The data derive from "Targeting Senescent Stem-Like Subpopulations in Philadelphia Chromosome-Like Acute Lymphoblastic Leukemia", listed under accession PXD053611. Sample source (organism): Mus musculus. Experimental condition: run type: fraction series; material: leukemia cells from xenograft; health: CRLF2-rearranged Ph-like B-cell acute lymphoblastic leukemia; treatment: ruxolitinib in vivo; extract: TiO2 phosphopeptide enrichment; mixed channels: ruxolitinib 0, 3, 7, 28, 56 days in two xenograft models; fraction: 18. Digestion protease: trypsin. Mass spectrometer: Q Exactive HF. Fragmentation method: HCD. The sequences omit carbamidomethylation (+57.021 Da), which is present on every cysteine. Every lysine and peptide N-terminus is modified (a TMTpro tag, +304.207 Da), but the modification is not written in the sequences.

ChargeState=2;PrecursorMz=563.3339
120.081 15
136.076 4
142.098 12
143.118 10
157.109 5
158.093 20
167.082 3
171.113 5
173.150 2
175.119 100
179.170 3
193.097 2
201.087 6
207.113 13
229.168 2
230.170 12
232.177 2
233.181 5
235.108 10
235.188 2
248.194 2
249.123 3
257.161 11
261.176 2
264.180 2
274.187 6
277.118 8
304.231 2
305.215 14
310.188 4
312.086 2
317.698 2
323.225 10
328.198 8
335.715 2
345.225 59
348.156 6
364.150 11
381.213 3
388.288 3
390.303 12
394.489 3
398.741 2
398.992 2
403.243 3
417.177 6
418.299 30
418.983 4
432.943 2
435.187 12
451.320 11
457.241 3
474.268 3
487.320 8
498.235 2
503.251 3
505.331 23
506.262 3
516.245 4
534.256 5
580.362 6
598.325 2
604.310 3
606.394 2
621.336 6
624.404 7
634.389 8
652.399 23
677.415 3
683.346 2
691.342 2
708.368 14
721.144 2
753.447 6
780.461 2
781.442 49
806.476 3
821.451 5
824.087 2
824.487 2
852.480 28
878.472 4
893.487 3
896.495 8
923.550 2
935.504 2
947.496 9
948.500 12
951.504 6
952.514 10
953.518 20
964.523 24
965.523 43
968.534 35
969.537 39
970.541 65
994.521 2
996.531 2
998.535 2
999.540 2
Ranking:
1) LSFEAVR (prob. 0.99)
Calculated monoisotopic mass: 1124.6514 Da
Matched intensity: 55%
Bond coverage: 6 of 6
Source protein: Stromal interaction molecule 1 (Stim1, P70302)
Measured neutral mass: 1124.653 Da
Order not shown by the fragments: none
Peaks accounted for: {"immonium F": 120.08, "AV-28 internal": 143.12, "y1-18": 157.11, "y1-17": 158.09, "AV internal": 171.11, "y1": 175.12, "EA internal": 201.09, "SF-28 internal": 207.11, "SF internal": 235.11, "FE-28 internal": 249.12, "y2-17": 257.16, "y2": 274.19, "FE internal": 277.12, "cleaved tag": 305.22, "y3-17": 328.20, "y3": 345.23, "FEA internal": 348.16, "SFE internal": 364.15, "a1": 390.30, "b1": 418.30, "SFEA internal": 435.19, "y4-17": 457.24, "y4": 474.27, "b2-18": 487.32, "b2": 505.33, "y5-17": 604.31, "y5": 621.34, "a3": 624.40, "b3-18": 634.39, "b3": 652.40, "y6-17": 691.34, "y6": 708.37, "a4": 753.45, "b4": 781.44, "a5": 824.49, "b5": 852.48}